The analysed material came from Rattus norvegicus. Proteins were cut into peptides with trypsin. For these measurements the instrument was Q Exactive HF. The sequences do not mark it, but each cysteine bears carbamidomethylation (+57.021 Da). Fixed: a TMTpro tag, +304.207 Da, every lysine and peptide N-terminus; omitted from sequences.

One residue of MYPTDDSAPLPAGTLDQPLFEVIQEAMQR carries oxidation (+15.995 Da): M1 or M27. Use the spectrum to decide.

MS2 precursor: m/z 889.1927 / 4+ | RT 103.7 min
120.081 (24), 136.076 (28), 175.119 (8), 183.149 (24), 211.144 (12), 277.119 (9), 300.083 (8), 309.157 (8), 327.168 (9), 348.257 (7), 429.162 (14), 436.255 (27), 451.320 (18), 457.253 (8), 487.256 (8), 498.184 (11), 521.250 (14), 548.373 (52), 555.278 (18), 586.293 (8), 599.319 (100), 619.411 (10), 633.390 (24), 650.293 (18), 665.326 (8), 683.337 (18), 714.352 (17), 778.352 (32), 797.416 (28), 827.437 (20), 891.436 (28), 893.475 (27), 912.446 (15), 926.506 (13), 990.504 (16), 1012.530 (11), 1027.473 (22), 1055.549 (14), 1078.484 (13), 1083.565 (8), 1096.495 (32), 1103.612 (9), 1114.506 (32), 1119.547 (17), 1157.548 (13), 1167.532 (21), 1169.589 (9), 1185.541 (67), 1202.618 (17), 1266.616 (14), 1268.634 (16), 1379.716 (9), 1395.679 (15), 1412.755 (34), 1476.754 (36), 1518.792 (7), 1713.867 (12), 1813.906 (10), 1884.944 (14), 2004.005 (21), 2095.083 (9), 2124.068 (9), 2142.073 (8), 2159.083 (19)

The modification sits at M27, so the peptide is MYPTDDSAPLPAGTLDQPLFEVIQEAM[+15.9949]QR. The ion evidence from b(2) at 599.319, b(8) at 1185.541 and y(12) at 1476.754 matches a modified M27 and not a modification on M1.

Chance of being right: 99%
What each peak is: 120.081 is imm(F), 136.076 is imm(Y), 175.119 is y(1), 183.149 is internal PL-28, 211.144 is internal PL, 277.119 is internal FE, 327.168 is internal PAGT, 429.162 is internal PTDD, 436.255 is b(1), 457.253 is y(4)-64, 487.256 is internal PLFE, 521.250 is y(4), 555.278 is internal PAGTLD, 586.293 is y(5)-64, 599.319 is b(2), 650.293 is y(5), 714.352 is y(6)-64, 778.352 is y(6), 797.416 is b(4), 827.437 is y(7)-64, 891.436 is y(7), 912.446 is b(5), 926.506 is y(8)-64, 990.504 is y(8), 1027.473 is b(6), 1055.549 is y(9)-64, 1096.495 is b(7)-18, 1114.506 is b(7), 1119.547 is y(9), 1157.548 is a(8), 1167.532 is b(8)-18, 1185.541 is b(8), 1202.618 is y(10)-64, 1266.616 is y(10), 1395.679 is b(10), 1412.755 is y(12)-64, 1476.754 is y(12), 2095.083 is y(19)-64, 2142.073 is y(19)-17, 2159.083 is y(19)